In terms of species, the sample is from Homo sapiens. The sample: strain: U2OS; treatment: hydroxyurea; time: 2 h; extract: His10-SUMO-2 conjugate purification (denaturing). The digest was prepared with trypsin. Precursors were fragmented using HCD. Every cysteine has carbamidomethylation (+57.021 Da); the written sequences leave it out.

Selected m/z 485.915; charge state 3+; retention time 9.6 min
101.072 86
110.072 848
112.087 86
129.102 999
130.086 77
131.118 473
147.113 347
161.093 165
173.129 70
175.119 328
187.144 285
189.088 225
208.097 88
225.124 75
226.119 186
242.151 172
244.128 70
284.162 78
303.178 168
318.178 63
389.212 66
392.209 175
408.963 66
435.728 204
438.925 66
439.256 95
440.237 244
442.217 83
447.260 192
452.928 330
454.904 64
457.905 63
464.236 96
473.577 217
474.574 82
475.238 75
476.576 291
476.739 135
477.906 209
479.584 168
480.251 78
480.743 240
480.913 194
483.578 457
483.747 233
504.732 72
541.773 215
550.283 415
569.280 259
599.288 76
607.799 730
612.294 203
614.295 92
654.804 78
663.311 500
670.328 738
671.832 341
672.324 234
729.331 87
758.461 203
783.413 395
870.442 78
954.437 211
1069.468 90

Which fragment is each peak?
147.113 y1+, 318.178 y3+, 389.212 y4+, 550.283 y10++, 607.799 y11++, 671.832 y12++, 242.151 b2+, 442.217 b7++, 129.102 y1-H2O+, 130.086 y1-NH3+, 244.128 y2-NH3+, 670.328 y7-NH3+, 541.773 y10-NH3++, 599.288 y11-NH3++, 663.311 y12-NH3++, 225.124 b2-NH3+, 476.739 b8-H2O++, 226.119 internal PAG, 101.072 imm. Q, 112.087 imm. R-NH3

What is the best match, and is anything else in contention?
LQDQRQNSPAGNK (prob. 0.99)

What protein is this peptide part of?
Ataxin-2 (ATXN2, Q99700), residues 751 to 763.

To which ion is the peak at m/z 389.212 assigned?
The ion y4+ accounts for m/z 389.212: the last 4 residues (AGNK), charge 1+.

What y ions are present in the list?
y1, y3, y4, y10, y11 and y12.